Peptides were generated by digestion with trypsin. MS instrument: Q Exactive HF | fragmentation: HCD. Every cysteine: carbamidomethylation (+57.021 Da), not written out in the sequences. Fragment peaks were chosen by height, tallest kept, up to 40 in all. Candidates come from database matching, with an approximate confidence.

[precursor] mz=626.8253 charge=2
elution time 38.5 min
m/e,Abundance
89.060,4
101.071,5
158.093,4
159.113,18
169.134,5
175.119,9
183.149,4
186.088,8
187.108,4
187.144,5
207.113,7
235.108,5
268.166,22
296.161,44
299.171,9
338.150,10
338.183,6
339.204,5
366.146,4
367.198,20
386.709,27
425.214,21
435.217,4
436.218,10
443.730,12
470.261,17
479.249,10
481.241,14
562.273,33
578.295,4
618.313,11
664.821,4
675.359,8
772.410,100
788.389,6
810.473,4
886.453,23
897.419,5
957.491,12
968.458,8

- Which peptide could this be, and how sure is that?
  (pyro)-QAIANPLHSYR (prob. 0.99)

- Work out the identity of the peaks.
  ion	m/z
imm(Q)	101.071
y1-NH3	158.093
y1	175.119
internal AN	186.088
a3	268.166
b3	296.161
internal IAN	299.171
y2	338.183
a4	339.204
b4	367.198
y6++	386.709
y3	425.214
y7-NH3++	435.217
y7++	443.730
y8++	479.249
b5	481.241
y4	562.273
b6	578.295
parent-NH3++	618.313
y5	675.359
y6	772.410
y7	886.453
y8	957.491

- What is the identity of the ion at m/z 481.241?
  m/z 481.241, ion b5, the first 5 residues (QAIAN), charge 1+.

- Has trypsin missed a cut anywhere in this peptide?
  None present.